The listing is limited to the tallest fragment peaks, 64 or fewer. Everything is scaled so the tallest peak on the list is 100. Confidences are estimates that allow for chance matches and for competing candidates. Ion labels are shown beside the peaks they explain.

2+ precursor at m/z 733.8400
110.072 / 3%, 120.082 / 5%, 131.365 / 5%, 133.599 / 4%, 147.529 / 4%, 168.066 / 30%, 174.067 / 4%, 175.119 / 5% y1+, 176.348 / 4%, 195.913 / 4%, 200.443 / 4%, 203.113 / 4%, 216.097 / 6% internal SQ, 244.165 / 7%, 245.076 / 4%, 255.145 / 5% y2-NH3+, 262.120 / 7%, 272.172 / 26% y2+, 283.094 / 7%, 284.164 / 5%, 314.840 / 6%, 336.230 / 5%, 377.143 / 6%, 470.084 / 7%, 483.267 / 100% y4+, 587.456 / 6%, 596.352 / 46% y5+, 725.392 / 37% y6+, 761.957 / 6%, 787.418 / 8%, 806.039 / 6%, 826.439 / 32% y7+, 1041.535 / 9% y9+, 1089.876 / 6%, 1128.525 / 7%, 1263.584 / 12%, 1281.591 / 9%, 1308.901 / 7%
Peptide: [Gln->pyro-Glu]-QGQESQTELPNPR, probability 0.90
PTMs: cyclisation to pyroglutamate on the N-terminus
Theoretical neutral mass: 1465.6797 Da
Precursor error: -9.7 ppm
Intensity explained: 58%
Species: Homo sapiens
Residues whose order the peaks leave open: Q1-E4, S5-Q6, P10-N11

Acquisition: The sample derives from Homo sapiens. Peptide fragmentation: HCD.